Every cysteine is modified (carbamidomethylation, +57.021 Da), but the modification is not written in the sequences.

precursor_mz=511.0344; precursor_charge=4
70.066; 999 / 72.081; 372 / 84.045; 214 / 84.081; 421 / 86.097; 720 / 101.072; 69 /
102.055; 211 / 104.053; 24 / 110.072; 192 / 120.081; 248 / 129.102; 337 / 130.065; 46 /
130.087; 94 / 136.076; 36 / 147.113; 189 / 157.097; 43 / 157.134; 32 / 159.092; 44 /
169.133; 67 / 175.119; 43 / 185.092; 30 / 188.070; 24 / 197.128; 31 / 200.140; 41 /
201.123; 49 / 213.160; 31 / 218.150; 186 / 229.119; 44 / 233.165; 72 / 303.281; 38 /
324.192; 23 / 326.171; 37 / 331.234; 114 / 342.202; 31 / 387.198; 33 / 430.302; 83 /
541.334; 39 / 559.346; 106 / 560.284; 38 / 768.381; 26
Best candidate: KTMQALEFHTVPVEVLAK
Certainty: good
PTMs: none; Elemental formula: C93H153N23O26S; Precursor mass error: +0.3 ppm; Measured neutral mass: 2040.108 Da
Labelled peaks:
imm P: 70.066
imm V: 72.081
imm E-H2O: 84.045
imm K-NH3: 84.081
imm L/I: 86.097
imm Q: 101.072
imm E: 102.055
imm M: 104.053
imm H: 110.072
imm F: 120.081
y1-H2O: 129.102
y1-NH3: 130.087
y1: 147.113
int VP-CO: 169.133
int VP: 197.128
y2-H2O: 200.140
y2-NH3: 201.123
int VL: 213.160
y2: 218.150
int VE: 229.119
int EVL-H2O: 324.192
int PVE: 326.171
y3: 331.234
int EVL: 342.202
y4: 430.302
y5-H2O: 541.334
y5: 559.346
b5: 560.284

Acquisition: The sample originates from Mus musculus. The study asks how the NLRP3 inflammasome is regulated, focusing on tyrosine phosphorylation of NLRP3 by the Src family kinase Lyn after inflammasome stimulation. Mass spectrometry was used to map phosphorylation sites on NLRP3, identifying Tyr918. Only one run is deposited, apparently from ATP-stimulated material. The sample was digested using trypsin. MS used: Q Exactive HF.